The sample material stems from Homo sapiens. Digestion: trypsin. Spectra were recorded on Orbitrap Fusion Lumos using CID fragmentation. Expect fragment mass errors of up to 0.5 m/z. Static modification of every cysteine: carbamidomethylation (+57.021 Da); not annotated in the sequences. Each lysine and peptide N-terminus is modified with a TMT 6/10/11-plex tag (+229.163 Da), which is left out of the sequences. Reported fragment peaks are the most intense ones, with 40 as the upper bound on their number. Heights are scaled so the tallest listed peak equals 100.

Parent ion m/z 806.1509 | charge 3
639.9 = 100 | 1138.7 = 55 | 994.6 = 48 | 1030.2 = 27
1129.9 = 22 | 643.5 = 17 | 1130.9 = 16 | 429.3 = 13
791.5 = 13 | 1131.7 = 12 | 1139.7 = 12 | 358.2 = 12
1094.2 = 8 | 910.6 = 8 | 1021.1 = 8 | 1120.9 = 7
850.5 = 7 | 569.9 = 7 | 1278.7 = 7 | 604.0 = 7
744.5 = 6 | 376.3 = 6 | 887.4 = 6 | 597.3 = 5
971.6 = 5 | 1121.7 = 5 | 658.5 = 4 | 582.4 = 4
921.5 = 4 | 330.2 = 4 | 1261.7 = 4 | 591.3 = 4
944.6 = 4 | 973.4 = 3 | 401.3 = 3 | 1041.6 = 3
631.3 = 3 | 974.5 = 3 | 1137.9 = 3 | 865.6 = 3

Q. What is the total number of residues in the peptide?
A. The peptide has 19 residues.

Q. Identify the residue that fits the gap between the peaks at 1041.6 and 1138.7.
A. A gap of 97.1 fits proline (P), residue mass 97.1.

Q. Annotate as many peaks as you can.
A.
y1 +K 376.3
y4 +PAV 643.5
y5 +T 744.5
y7 +SI 944.6
y8 +P 1041.6
y9 +P 1138.7
y9++ 569.9
y15++ 910.6
y17++ +PA 994.6
y18++ +A 1030.2
b1 +Q 358.2
b2 +A 429.3
b4 +PA 597.3
b9++ 582.4
b10 +D 1278.7
b10++ 639.9
b15++ 887.4
b17++ +PA 971.6
b10-NH3 1261.7
a1 330.2
a2 401.3
y9 M+1 1139.7

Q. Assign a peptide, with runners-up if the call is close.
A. QAPAPTVIRDPPSITPAVK
How sure: 99%

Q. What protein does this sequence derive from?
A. Chromatin assembly factor 1 subunit B (CHAF1B, Q13112), residues 439 to 457.

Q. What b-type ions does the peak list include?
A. b1, b2, b4, b9, b10, b15 and b17.

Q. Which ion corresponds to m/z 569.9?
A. Identity of m/z 569.9: y9++ - the last 9 residues (PPSITPAVK), charge 2+.

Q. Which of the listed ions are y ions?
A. y1, y4, y5, y7, y8, y9, y15, y17 and y18.